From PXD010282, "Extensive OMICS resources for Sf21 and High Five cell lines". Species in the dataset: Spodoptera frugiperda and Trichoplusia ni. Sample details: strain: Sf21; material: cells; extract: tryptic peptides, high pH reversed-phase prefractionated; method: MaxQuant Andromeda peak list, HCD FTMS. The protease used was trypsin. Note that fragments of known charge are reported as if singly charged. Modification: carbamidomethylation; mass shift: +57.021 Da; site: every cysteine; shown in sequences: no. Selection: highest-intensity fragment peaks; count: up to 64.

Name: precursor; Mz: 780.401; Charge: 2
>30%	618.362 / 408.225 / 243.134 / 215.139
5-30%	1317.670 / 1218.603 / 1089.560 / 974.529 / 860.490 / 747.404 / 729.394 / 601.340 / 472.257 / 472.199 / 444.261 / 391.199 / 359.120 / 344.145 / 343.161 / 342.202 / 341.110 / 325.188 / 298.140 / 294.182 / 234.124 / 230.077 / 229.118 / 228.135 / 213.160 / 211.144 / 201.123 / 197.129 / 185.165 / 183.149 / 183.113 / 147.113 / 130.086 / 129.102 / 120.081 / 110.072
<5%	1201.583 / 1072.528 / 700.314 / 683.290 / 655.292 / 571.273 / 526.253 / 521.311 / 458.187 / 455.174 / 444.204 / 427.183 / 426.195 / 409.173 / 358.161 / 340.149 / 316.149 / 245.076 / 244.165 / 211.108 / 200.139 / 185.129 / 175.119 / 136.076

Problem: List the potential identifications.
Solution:
  LEVEDNIEPINFK (99%)

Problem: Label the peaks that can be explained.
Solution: 120.081 (imm(F)), 129.102 (y1-H2O), 130.086 (y1-NH3), 147.113 (y1), 183.149 (PI-CO internal), 200.139 (NI-CO internal), 201.123 (EV-CO internal), 211.108 (EV-H2O internal), 211.144 (PI internal), 215.139 (a2), 228.135 (NI internal), 229.118 (EV internal), 230.077 (DN internal), 243.134 (b2), 245.076 (ED internal), 294.182 (y2), 325.188 (PIN internal), 340.149 (EVE-H2O internal), 341.110 (EDN-H2O internal), 342.202 (b3), 343.161 (DNI internal), 344.145 (VED internal), 358.161 (EVE internal), 359.120 (EDN internal), 391.199 (y3-NH3), 408.225 (y3), 458.187 (VEDN internal), 472.257 (PINF internal), 521.311 (y4), 601.340 (y5-NH3), 618.362 (y5), 683.290 (b6-NH3), 700.314 (b6), 729.394 (y6-H2O), 747.404 (y6), 860.490 (y7), 974.529 (y8), 1072.528 (y9-NH3), 1089.560 (y9), 1201.583 (y10-NH3), 1218.603 (y10), 1317.670 (y11)

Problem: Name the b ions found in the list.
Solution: b2, b3 and b6.